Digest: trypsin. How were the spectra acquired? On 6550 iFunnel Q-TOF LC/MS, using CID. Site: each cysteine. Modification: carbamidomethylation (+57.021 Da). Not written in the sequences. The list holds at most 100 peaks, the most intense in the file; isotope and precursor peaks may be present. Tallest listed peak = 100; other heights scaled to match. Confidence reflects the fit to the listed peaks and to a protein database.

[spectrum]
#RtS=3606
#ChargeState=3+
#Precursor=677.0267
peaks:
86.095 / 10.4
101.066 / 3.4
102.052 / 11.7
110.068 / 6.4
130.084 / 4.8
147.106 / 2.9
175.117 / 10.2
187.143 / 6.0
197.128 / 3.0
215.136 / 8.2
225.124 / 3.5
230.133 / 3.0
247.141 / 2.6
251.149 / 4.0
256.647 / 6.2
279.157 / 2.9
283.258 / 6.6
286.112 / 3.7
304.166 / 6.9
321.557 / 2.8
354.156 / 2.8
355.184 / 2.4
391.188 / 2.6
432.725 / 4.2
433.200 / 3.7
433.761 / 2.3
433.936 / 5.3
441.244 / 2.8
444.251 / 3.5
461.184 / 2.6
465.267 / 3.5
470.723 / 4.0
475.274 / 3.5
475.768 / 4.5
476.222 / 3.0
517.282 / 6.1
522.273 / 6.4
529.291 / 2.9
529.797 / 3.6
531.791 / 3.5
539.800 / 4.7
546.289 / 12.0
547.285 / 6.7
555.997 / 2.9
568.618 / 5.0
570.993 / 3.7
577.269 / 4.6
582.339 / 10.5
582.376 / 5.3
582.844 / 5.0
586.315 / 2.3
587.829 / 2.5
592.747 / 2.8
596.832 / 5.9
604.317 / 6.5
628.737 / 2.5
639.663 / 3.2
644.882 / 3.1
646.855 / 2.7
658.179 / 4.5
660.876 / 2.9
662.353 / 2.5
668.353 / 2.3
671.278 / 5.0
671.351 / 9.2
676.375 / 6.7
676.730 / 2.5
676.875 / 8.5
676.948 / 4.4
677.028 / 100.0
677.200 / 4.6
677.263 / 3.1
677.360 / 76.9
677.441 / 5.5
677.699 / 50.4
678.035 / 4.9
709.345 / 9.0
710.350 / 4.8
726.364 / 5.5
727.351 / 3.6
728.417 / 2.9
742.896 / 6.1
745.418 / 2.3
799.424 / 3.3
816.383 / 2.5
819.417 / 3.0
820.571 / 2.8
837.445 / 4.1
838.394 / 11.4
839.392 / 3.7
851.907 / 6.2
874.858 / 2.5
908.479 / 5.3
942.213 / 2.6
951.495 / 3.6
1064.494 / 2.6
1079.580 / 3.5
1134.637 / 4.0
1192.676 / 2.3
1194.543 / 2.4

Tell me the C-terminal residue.
R = arginine.

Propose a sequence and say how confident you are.
ITLHLKEDQLEYLEER 0.99

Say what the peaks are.
86.095 [imm L/I]; 175.117 [y1]; 187.143 [a2]; 197.128 [b2-H2O]; 215.136 [b2]; 304.166 [y2]; 355.184 [y5^2]; 433.200 [y3]; 475.768 [b8^2]; 539.800 [b9^2]; 546.289 [y4]; 587.829 [b10-NH3^2]; 671.351 [p-NH3^3]; 677.028 [p^3]; 677.360 [p^3 iso1]; 677.699 [p^3 iso2]; 678.035 [p^3 iso3]; 709.345 [y5]; 710.350 [y5 iso1]; 726.364 [y11^2]; 838.394 [y6]; 839.392 [y6 iso1]; 951.495 [y7]; 1194.543 [y9]

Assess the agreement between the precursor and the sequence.
A theoretical m/z of 677.0249 puts the error at +2.7 ppm.

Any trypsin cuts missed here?
1, on the C-terminal side of K6.

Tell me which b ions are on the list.
b2, b8 and b9.

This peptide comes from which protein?
Heat shock cognate protein 80 (L484_020213, W9RXY8, Morus notabilis), residues 174 to 189.